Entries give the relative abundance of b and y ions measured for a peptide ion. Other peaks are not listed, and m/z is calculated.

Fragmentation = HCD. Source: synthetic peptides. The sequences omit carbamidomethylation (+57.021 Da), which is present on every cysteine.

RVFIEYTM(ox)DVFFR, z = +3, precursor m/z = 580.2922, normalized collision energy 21
175.119 / 15 y1
322.187 / 19 y2
323.190 / 15 b5²⁺
403.245 / 15 b3
404.721 / 7 b6²⁺
415.697 / 21 y6²⁺
455.245 / 25 b7²⁺
466.221 / 71 y7²⁺
469.256 / 82 y3
516.329 / 33 b4
528.763 / 8 b8²⁺
547.752 / 32 y8²⁺
568.324 / 28 y4
586.276 / 28 b9²⁺
635.810 / 18 b10²⁺
645.372 / 100 b5
683.351 / 90 y5
808.435 / 74 b6
830.387 / 66 y6
909.483 / 16 b7
931.434 / 27 y7
1056.518 / 7 b8
1094.498 / 8 y8
1171.545 / 13 b9

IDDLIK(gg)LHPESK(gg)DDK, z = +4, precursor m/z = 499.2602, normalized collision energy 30
147.113 / 21 y1
189.087 / 2 y3²⁺
229.118 / 35 b2
262.140 / 30 y2
344.145 / 61 b3
377.167 / 5 y3
430.235 / 2 b10³⁺
457.229 / 19 b4
459.245 / 2 b11³⁺
466.720 / 36 y7²⁺
475.576 / 5 y10³⁺
513.271 / 17 y11³⁺
535.249 / 12 y8²⁺
550.965 / 15 y12³⁺
589.307 / 4 y13³⁺
591.791 / 16 y9²⁺
619.305 / 3 y4
627.650 / 13 y14³⁺
706.337 / 9 y5
712.860 / 100 y10²⁺
769.402 / 78 y11²⁺
825.944 / 13 y12²⁺
835.379 / 3 y6
932.432 / 40 y7
1069.491 / 8 y8
1182.575 / 2 y9

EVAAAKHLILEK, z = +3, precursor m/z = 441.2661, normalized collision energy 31
147.113 / 100 y1
229.118 / 24 b2
276.155 / 27 y2
300.155 / 9 b3
354.195 / 40 b7²⁺
376.737 / 23 y6²⁺
389.239 / 24 y3
410.737 / 46 b8²⁺
467.279 / 20 b9²⁺
502.324 / 30 y4
523.821 / 9 b10²⁺
570.325 / 40 b6
588.343 / 32 b11²⁺
615.408 / 33 y5
707.383 / 21 b7
752.466 / 20 y6

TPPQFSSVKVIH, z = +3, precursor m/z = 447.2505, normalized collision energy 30
156.077 / 69 y1
199.108 / 27 b2
248.666 / 2 y4²⁺
269.161 / 16 y2
298.200 / 3 y5²⁺
368.229 / 12 y3
385.232 / 5 y7²⁺
458.766 / 5 y8²⁺
496.324 / 15 y4
522.795 / 14 y9²⁺
571.322 / 100 y10²⁺
595.393 / 6 y5
619.848 / 17 y11²⁺
682.425 / 7 y6
769.457 / 14 y7
916.525 / 34 y8
1044.584 / 5 y9

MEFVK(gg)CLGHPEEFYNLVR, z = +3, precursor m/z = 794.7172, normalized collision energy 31
175.119 / 10 y1
261.090 / 79 b2
274.187 / 2 y2
387.271 / 2 y3
408.159 / 40 b3
501.314 / 5 y4
507.227 / 4 b4
583.796 / 30 y9²⁺
608.784 / 2 b9²⁺
652.325 / 8 y10²⁺
664.378 / 8 y5
680.836 / 13 y11²⁺
737.378 / 9 y12²⁺
749.365 / 5 b5
811.446 / 11 y6
817.393 / 53 y13²⁺
909.396 / 1 b6
938.462 / 100 y14²⁺
940.489 / 14 y7
987.996 / 43 y15²⁺
1061.531 / 53 y16²⁺
1069.531 / 12 y8
1079.501 / 2 b8
1126.052 / 12 y17²⁺
1166.584 / 80 y9
1216.560 / 5 b9
1303.643 / 6 y10
1360.664 / 8 y11
1473.749 / 3 y12
1633.779 / 2 y13